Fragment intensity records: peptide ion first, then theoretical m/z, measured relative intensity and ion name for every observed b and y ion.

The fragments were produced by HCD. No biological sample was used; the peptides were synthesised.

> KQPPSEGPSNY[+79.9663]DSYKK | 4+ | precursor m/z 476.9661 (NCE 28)
147.113 = 260 "y1"
257.161 = 150 "b2"
263.155 = 170 "y4^2"
269.653 = 40 "b5^2"
275.208 = 150 "y2"
354.214 = 430 "b3"
394.501 = 919 "y9^3"
413.508 = 250 "y10^3"
438.271 = 70 "y3"
451.266 = 60 "b4"
499.205 = 170 "y7^2"
525.303 = 250 "y4"
538.298 = 270 "b5"
542.721 = 589 "y8^2"
550.235 = 150 "y14^3"
591.247 = 999 "y9^2"
619.758 = 779 "y10^2"
640.330 = 130 "y5"
667.341 = 140 "b6"
684.279 = 60 "y11^2"
724.362 = 220 "b7"
883.360 = 210 "y6"
997.403 = 210 "y7"
1084.435 = 210 "y8"

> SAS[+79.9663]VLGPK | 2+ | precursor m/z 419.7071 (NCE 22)
147.113 = 40 "y1"
159.076 = 500 "b2"
244.166 = 90 "y2"
301.187 = 380 "y3"
326.075 = 50 "b3"
376.191 = 150 "y7^2"
414.271 = 240 "y4"
425.143 = 20 "b4"
513.340 = 120 "y5"
538.227 = 20 "b5"
680.338 = 999 "y6"
751.375 = 70 "y7"

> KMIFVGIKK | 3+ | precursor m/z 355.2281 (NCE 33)
147.113 = 200 "y1"
194.650 = 40 "y3^2"
223.160 = 120 "y4^2"
260.143 = 80 "b2"
272.694 = 40 "y5^2"
275.208 = 719 "y2"
346.229 = 20 "y6^2"
373.227 = 380 "b3"
388.292 = 100 "y3"
445.313 = 999 "y4"
520.295 = 480 "b4"
544.382 = 260 "y5"
691.450 = 220 "y6"
804.534 = 40 "y7"

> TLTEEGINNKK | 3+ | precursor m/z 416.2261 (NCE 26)
147.113 = 40 "y1"
215.139 = 190 "b2"
275.208 = 30 "y2"
337.203 = 40 "y6^2"
389.251 = 40 "y3"
401.725 = 100 "y7^2"
466.246 = 120 "y8^2"
503.294 = 170 "y4"
516.770 = 999 "y9^2"
573.312 = 120 "y10^2"
616.378 = 30 "y5"
673.399 = 240 "y6"
802.442 = 400 "y7"
931.484 = 60 "y8"

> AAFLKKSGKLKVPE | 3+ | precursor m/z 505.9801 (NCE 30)
143.081 = 164 "b2"
148.060 = 91 "y1"
245.113 = 999 "y2"
290.150 = 127 "b3"
344.182 = 54 "y3"
385.742 = 18 "y7^2"
403.234 = 36 "b4"
429.258 = 36 "y8^2"
466.290 = 73 "b9^2"
472.277 = 18 "y4"
493.306 = 54 "y9^2"
522.832 = 18 "b10^2"
557.353 = 218 "y10^2"
585.361 = 54 "y5"
586.879 = 73 "b11^2"
613.895 = 309 "y11^2"
636.414 = 418 "b12^2"
687.429 = 400 "y12^2"
722.948 = 73 "y13^2"
857.509 = 18 "y8"
985.604 = 18 "y9"

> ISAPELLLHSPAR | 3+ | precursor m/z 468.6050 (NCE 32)
175.119 = 70 "y1"
201.123 = 150 "b2"
284.154 = 70 "y5^2"
340.696 = 50 "y6^2"
343.209 = 150 "y3"
397.238 = 40 "y7^2"
430.241 = 380 "y4"
453.780 = 150 "y8^2"
498.256 = 30 "b5"
518.301 = 100 "y9^2"
566.827 = 999 "y10^2"
567.300 = 889 "y5"
602.346 = 170 "y11^2"
611.340 = 20 "b6"
645.862 = 170 "y12^2"
680.384 = 460 "y6"
793.468 = 320 "y7"
906.552 = 180 "y8"
1035.595 = 100 "y9"
1132.647 = 70 "y10"

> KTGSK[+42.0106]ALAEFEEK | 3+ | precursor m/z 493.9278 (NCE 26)
147.113 = 30 "y1"
272.658 = 200 "b5^2"
276.155 = 100 "y2"
276.637 = 20 "y4^2"
308.177 = 210 "b6^2"
364.719 = 70 "b7^2"
376.677 = 50 "y6^2"
400.237 = 30 "b8^2"
405.198 = 50 "y3"
433.219 = 60 "y7^2"
544.309 = 240 "b5"
552.266 = 300 "y4"
615.346 = 869 "b6"
681.309 = 500 "y5"
728.430 = 270 "b7"
752.346 = 999 "y6"
799.467 = 80 "b8"
865.430 = 280 "y7"
928.510 = 30 "b9"
936.467 = 90 "y8"

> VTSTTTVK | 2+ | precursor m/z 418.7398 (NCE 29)
147.113 = 120 "y1"
201.123 = 300 "b2"
246.181 = 110 "y2"
347.229 = 110 "y3"
369.206 = 10 "y7^2"
448.277 = 100 "y4"
490.251 = 20 "b5"
549.324 = 130 "y5"
591.298 = 10 "b6"
636.356 = 999 "y6"
737.404 = 749 "y7"

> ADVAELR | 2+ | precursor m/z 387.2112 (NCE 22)
175.119 = 40 "y1"
187.071 = 290 "b2"
286.140 = 150 "b3"
288.203 = 150 "y2"
294.179 = 250 "y5^2"
351.693 = 20 "y6^2"
357.177 = 20 "b4"
417.246 = 330 "y3"
488.283 = 999 "y4"
587.351 = 669 "y5"
702.378 = 190 "y6"

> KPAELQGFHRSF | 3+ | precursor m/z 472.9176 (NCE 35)
166.086 = 100 "y1"
226.155 = 80 "b2"
253.118 = 50 "y2"
273.643 = 310 "y4^2"
297.192 = 30 "b3"
334.192 = 30 "b6^2"
347.177 = 90 "y5^2"
362.703 = 10 "b7^2"
375.688 = 110 "y6^2"
409.219 = 420 "y3"
426.235 = 190 "b4"
439.717 = 60 "y7^2"
496.259 = 170 "y8^2"
504.767 = 20 "b9^2"
539.319 = 260 "b5"
546.278 = 759 "y4"
560.780 = 160 "y9^2"
596.299 = 390 "y10^2"
626.333 = 30 "b11^2"
644.825 = 939 "y11^2"
667.377 = 20 "b6"
693.347 = 220 "y5"
724.399 = 100 "b7"
750.368 = 999 "y6"
871.467 = 10 "b8"
878.427 = 420 "y7"
991.511 = 250 "y8"
1120.553 = 150 "y9"
1191.591 = 110 "y10"